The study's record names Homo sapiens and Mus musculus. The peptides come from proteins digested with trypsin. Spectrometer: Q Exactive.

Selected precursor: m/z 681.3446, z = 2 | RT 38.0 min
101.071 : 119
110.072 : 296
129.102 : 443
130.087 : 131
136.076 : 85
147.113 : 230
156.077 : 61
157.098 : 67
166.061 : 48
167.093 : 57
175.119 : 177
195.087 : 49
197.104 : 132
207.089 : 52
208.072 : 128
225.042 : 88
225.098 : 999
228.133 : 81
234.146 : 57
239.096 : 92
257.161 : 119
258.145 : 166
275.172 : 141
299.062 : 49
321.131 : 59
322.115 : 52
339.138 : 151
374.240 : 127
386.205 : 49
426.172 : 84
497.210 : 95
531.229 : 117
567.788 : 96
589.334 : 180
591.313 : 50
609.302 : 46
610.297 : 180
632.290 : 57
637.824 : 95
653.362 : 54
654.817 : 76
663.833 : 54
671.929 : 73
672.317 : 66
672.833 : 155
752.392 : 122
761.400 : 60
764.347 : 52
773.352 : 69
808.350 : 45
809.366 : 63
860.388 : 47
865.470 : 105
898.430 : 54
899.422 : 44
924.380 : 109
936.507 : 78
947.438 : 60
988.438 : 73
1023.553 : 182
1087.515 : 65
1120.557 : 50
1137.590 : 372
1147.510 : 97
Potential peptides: {"SHNSALYSQVQK": 0.99}
Modified residues: none
Formula: C58H92N18O20
Monoisotopic mass: 1360.6735 Da
Intensity explained: 72%
Backbone bonds with an ion: 11 of 11
Observed mass: 1360.675 Da
Stretches of unproven order: none
Interpreted peaks:
101.071 : 119 = immonium Q
110.072 : 296 = immonium H
129.102 : 443 = y1-H2O
130.087 : 131 = y1-NH3
136.076 : 85 = immonium Y
147.113 : 230 = y1
156.077 : 61 = unassigned
157.098 : 67 = unassigned
166.061 : 48 = unassigned
167.093 : 57 = unassigned
175.119 : 177 = unassigned
195.087 : 49 = unassigned
197.104 : 132 = a2
207.089 : 52 = b2-H2O
208.072 : 128 = unassigned
225.042 : 88 = unassigned
225.098 : 999 = b2
228.133 : 81 = internal-QV
234.146 : 57 = unassigned
239.096 : 92 = unassigned
257.161 : 119 = y2-H2O
258.145 : 166 = y2-NH3
275.172 : 141 = y2
299.062 : 49 = unassigned
321.131 : 59 = b3-H2O
322.115 : 52 = b3-NH3
339.138 : 151 = b3
374.240 : 127 = y3
386.205 : 49 = internal-NSAL
426.172 : 84 = b4
497.210 : 95 = b5
531.229 : 117 = unassigned
567.788 : 96 = unassigned
589.334 : 180 = y5
591.313 : 50 = unassigned
609.302 : 46 = unassigned
610.297 : 180 = b6
632.290 : 57 = unassigned
637.824 : 95 = y11++
653.362 : 54 = unassigned
654.817 : 76 = unassigned
663.833 : 54 = unassigned
671.929 : 73 = unassigned
672.317 : 66 = unassigned
672.833 : 155 = precursor-NH3++
752.392 : 122 = y6
761.400 : 60 = unassigned
764.347 : 52 = unassigned
773.352 : 69 = b7
808.350 : 45 = unassigned
809.366 : 63 = unassigned
860.388 : 47 = b8
865.470 : 105 = y7
898.430 : 54 = unassigned
899.422 : 44 = unassigned
924.380 : 109 = unassigned
936.507 : 78 = y8
947.438 : 60 = unassigned
988.438 : 73 = b9
1023.553 : 182 = y9
1087.515 : 65 = b10
1120.557 : 50 = y10-NH3
1137.590 : 372 = y10
1147.510 : 97 = unassigned